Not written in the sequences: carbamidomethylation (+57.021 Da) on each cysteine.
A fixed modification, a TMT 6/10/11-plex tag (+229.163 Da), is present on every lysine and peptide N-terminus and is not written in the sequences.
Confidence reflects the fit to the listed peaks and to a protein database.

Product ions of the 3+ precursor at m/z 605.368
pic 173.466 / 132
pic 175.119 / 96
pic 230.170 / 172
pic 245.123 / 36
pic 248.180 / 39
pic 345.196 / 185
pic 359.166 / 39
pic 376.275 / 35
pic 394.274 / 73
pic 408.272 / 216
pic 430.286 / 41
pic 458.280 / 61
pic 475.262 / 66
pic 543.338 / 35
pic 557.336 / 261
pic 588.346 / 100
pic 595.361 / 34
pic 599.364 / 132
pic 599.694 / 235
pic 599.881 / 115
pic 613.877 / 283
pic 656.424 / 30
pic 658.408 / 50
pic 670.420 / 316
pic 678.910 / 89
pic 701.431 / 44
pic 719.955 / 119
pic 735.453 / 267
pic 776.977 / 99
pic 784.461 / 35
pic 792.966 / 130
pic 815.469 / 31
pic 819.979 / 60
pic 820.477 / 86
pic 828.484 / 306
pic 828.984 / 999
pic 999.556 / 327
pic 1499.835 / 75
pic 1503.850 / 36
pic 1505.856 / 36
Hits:
1) DIKPSNILVNSR (99%)
Mods: only the fixed ones; Measured neutral mass: 1813.082 Da; Order not shown by the fragments: P4-S5
Peak annotations:
999.556: y9
670.420: b8^2+
613.877: b7^2+
735.453: y11^2+
557.336: b6^2+
599.694: parent-NH3^3+
408.272: b3^2+
345.196: b1
230.170: intact tag
599.364: parent-H2O^3+
719.955: b9^2+
588.346: y5
776.977: b10^2+
175.119: y1
678.910: y10^2+
475.262: y4
458.280: b2
701.431: y6
430.286: a2
359.166: y3-NH3
245.123: y2-NH3
815.469: y7

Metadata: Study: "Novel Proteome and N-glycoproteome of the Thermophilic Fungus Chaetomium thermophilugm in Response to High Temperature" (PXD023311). The sample was sourced from Thermochaetoides thermophila. Sample conditions: strain: CGMCC 3.17990; material: mycelium; medium: CCM medium; time: 3 days growth; temperature: 30, 50 and 55 °C mixed in one TMT set; fraction: 4. Protease for the digest: trypsin. Precursors were fragmented using HCD; instrument: Q Exactive Plus.